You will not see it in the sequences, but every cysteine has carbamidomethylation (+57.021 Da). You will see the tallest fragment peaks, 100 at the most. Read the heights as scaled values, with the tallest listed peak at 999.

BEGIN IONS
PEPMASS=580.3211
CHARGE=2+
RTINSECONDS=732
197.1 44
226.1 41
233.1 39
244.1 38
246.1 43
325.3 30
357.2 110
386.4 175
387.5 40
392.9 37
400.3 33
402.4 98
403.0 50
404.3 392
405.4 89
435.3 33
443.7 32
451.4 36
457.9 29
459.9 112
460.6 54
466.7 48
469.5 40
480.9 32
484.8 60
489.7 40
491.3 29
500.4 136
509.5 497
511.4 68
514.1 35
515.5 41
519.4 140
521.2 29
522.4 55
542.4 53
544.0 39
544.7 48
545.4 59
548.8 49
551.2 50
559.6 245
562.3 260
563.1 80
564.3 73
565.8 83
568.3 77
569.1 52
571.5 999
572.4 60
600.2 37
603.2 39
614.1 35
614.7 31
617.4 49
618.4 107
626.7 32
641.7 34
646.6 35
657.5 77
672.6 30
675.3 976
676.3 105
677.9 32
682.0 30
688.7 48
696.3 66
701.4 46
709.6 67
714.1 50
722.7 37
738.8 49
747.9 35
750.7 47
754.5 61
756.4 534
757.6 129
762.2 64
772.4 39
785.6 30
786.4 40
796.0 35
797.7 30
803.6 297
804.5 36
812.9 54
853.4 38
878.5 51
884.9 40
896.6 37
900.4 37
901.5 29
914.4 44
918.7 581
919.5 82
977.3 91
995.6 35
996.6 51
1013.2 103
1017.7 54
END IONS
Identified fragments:
  357.2 b4
  386.4 y4-H2O
  387.5 y4-H2O isotope
  402.4 y8^2+
  404.3 y4
  405.4 y4 isotope
  459.9 y9^2+
  500.4 y10-H2O^2+
  509.5 y10^2+
  519.4 y5
  542.4 b6
  571.5 prec-H2O^2+
  618.4 y6
  657.5 y7-H2O
  675.3 y7
  676.3 y7 isotope
  756.4 b8
  757.6 b8 isotope
  803.6 y8
  804.5 y8 isotope
  896.6 b10-H2O
  918.7 y9
  919.5 y9 isotope
  995.6 b11-H2O
  996.6 b11-NH3
  1017.7 y10
Candidate: AAVDKGVDGTVK
Confidence in the match: 99%
Modifications: none | Monoisotopic mass: 1158.6245 Da | Precursor error: +2.8 ppm | Backbone bonds with an ion: 7 of 11 | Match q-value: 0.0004 | From protein: Pyruvate:ferredoxin oxidoreductase (nifJ_3, A0A136WEC6) | Protein positions: 603-614 | Measured neutral mass: 1158.628 Da | Specificity: one end was not made by the enzyme | Order taken from the database: G9-K12

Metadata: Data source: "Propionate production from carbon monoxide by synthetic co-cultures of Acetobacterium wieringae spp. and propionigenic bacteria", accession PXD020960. Organisms in this study: Acetobacterium wieringae and Anaerotignum neopropionicum DSM 3847. Recorded for this sample: strain: Acetobacterium wieringae strain JM + Anaerotignum neopropionicum DSM 3847; material: cell pellet; treatment: carbon monoxide with 20 mM acetate; medium: basal medium with 1 mM formate, 0.1 g/L yeast extract, 20 mM acetate, CO/N2/CO2 (50:30:20) headspace; time: day 15; extract: SDS lysate, in-gel trypsin digest; fraction: gel slice 1. Protease used: trypsin. Peptides were fragmented with CID and the spectra were recorded on LTQ Orbitrap. Fragments were measured at unit resolution, so match them within 0.5 m/z.